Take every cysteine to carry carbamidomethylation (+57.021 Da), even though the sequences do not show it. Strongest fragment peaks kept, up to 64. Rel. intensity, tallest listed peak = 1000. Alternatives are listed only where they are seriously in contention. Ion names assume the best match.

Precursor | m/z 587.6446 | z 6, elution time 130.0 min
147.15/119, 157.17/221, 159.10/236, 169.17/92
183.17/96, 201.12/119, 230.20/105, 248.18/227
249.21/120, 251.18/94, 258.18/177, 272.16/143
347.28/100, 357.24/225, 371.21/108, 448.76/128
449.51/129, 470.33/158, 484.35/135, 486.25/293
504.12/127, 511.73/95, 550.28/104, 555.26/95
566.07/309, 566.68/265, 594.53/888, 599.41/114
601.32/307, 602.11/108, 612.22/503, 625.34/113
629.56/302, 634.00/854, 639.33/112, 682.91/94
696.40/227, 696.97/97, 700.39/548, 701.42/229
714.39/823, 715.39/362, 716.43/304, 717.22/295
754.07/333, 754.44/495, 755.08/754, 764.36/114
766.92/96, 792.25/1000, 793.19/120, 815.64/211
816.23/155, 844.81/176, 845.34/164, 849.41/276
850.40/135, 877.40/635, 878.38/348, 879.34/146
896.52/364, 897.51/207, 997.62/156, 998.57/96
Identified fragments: 147.15 [y1], 248.18 [y2], 347.28 [y3], 484.35 [y4], 700.39 [y6], 896.52 [y8], 448.76 [y8²⁺], 997.62 [y9], 754.44 [y19³⁺], 844.81 [y22³⁺], 371.21 [b3], 470.33 [b4], 599.41 [b5], 714.39 [b6], 877.40 [b7], 230.20 [y2-H2O], 183.17 [a2], 849.41 [a7], 696.40 [y12²⁺ or b6-H2O], 701.42 [y6+i], 715.39 [b6+i], 878.38 [b7+i], 897.51 [y8+i], 998.57 [y9+i]
Candidate peptides:
  LPCVEDYLSAILNRVCLLHEKTPVSEHVTK (99%)
Modifications: only the fixed ones
Formula: C155H254N42O47S2
Precursor mass error: +0.6 ppm
Bonds covered: 14 of 29
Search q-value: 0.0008
Measured neutral mass: 3519.824 Da
Residues the ladder does not order: L1-C3, S9-I11, L12-K21, P23-V24, S25-E26

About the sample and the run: Source species: Mus musculus. Digested with trypsin. Expect fragment mass errors of up to 0.5 m/z.